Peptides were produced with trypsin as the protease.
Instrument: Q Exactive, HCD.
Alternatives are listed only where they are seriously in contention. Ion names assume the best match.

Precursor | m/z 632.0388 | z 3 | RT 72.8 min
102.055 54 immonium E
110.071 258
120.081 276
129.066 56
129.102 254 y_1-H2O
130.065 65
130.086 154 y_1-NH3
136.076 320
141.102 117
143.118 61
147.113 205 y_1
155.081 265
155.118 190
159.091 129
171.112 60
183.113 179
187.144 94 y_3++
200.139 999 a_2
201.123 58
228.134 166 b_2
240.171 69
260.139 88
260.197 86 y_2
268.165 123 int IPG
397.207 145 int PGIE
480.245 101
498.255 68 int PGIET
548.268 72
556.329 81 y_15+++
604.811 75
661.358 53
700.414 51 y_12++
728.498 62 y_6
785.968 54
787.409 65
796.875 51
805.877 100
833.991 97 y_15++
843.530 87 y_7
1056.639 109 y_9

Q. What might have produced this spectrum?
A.
#1 NIPGIETINVDKLNLLK - very high, 99%